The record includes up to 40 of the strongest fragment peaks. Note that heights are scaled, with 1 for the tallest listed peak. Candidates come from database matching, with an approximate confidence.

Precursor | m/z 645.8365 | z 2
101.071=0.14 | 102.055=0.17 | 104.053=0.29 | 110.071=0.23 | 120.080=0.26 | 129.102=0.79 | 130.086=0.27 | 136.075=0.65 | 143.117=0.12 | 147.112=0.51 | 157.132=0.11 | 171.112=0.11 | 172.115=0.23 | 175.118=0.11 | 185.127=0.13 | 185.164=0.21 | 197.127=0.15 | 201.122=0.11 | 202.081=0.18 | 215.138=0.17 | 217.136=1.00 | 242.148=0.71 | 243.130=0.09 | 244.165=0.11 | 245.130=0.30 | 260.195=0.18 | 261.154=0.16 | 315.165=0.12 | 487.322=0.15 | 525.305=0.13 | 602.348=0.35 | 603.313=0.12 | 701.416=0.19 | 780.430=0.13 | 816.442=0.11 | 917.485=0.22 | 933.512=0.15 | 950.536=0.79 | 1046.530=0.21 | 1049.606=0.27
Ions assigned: immonium E (102.055), immonium M (104.053), y1-H2O (129.102), y1-NH3 (130.086), y1 (147.112), a2 (217.136), b2 (245.130), y2 (260.195), y5 (487.322), y6 (602.348), y7 (701.416), y8 (816.442), y9 (917.485), y10 (1046.530)
Ranking:
#1 MLETDVDGAVIK [firm, 99%]
Mods: none
Elemental formula: C55H95N13O20S
Calculated monoisotopic mass: 1289.6537 Da
Mass error: +3.7 ppm
Matched intensity: 45%

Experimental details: Protein cleavage by trypsin. Instrument: Q Exactive Plus, HCD.